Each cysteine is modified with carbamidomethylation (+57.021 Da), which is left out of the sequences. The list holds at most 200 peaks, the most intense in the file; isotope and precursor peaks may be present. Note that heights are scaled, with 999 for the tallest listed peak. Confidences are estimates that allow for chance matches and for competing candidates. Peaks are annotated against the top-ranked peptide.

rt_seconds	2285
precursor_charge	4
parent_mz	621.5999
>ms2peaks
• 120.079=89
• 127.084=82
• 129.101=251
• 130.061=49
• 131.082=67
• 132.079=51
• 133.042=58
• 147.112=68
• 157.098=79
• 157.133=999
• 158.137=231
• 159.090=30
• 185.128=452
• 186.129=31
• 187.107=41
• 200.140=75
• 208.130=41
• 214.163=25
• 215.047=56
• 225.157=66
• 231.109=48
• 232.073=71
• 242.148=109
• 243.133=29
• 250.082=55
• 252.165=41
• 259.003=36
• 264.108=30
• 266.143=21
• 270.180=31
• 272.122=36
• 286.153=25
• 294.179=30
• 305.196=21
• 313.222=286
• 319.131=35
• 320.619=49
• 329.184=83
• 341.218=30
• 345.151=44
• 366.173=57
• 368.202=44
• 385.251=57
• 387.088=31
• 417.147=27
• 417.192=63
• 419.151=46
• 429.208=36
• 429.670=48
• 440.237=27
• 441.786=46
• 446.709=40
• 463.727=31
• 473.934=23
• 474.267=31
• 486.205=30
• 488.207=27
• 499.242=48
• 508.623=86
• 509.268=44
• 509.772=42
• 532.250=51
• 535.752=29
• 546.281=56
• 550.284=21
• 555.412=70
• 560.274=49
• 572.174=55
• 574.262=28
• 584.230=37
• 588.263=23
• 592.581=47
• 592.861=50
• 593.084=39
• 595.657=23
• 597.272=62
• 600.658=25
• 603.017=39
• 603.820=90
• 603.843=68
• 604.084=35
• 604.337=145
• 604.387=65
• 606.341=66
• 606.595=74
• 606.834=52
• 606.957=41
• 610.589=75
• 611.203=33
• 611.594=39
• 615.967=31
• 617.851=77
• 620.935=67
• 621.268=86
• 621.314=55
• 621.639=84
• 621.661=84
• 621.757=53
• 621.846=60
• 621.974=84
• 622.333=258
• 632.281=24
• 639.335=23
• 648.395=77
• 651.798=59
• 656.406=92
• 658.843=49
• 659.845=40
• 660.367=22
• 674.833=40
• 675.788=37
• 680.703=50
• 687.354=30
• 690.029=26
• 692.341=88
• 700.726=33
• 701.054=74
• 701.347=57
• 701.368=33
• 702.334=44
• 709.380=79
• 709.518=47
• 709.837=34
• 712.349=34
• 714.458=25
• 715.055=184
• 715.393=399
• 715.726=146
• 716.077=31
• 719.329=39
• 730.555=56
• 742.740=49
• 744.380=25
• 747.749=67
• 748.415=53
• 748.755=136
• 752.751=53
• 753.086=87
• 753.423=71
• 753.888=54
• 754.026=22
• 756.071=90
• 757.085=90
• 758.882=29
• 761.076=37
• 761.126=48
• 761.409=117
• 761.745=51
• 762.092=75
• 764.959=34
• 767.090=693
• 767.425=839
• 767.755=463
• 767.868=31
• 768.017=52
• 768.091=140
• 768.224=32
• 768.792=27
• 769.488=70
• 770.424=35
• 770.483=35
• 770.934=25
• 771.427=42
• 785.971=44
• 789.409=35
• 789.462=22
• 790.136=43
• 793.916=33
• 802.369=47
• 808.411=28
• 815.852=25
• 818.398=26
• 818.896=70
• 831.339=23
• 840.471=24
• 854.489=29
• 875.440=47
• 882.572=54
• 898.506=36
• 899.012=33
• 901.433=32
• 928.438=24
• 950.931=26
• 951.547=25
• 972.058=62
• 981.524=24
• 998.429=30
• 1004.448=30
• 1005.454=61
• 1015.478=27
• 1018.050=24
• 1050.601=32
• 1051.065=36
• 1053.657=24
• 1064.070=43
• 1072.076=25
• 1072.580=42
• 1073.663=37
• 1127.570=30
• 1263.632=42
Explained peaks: 147.112 y1 +K, 656.406 y6, 769.488 y7 +L, 385.251 y7 2+, 882.572 y8 +L, 441.786 y8 2+, 1053.657 y9 +K(carb), 648.395 y11 2+ +IE, 785.971 y13 2+ +FQ, 854.489 y14 2+ +H, 1072.076 y18 2+, 715.055 y18 3+, 767.090 y20 3+ +GV, 185.128 b2 +AL, 242.148 b3 +G, 341.218 b4 +V, 129.101 y1-H2O, 157.133 a2, 313.222 a4, 270.180 internal LGV, 486.205 internal NFSH, 120.079 imm F, 158.137 a2 iso1, 186.129 b2 iso1, 715.393 y18 3+ iso1, 715.726 y18 3+ iso2, 767.425 y20 3+ iso1, 767.755 y20 3+ iso2, 768.091 y20 3+ iso3, 1072.580 y18 2+ iso1
Peptide candidates:
  ALGVSNFSHFQIEK(carb)LLNKPGLK 0.35
  anything else 0.65
Neutral mass: 2482.370 Da

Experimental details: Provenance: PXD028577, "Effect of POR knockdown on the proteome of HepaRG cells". The sample derives from Homo sapiens. Sample details: strain: HepaRG; material: differentiated HepaRG cells. The digest was prepared with trypsin. What were the spectra measured on? 6550 iFunnel Q-TOF LC/MS.